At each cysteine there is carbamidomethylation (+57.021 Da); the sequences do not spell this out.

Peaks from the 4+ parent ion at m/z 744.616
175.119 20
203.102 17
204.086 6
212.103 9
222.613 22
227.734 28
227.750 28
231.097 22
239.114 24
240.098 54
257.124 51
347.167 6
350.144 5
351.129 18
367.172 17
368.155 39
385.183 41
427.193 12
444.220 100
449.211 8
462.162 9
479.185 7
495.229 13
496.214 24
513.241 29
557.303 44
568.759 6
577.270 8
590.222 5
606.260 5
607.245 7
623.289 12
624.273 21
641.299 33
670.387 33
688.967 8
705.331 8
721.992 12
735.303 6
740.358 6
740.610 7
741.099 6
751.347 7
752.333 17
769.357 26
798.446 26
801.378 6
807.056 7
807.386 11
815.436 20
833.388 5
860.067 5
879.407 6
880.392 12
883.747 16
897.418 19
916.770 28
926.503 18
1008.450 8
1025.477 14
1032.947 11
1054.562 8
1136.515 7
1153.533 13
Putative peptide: QKQQQQQQQQQQQQQQQQILPGDR
Confidence: good
Chemical formula: C120H199N45O44
Calculated monoisotopic mass: 2974.4718 Da
Share of listed intensity explained: 32%
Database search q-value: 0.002
Termini: one end was not made by the enzyme
What each peak is:
| m/z | ion |
|---|---|
| 444.220 | y4+ |
| 557.303 | y5+ |
| 385.183 | int(QQQ) |
| 670.387 | y6+ |
| 513.241 | int(QQQQ) |
| 798.446 | y7+ |
| 222.613 | y4++ |
| 175.119 | y1+ |
| 926.503 | y8+ |
| 427.193 | y4-NH3+ |
| 1054.562 | y9+ |
| 347.167 | y3+ |

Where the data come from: Digestion protease: trypsin. Precursor fragmentation: HCD.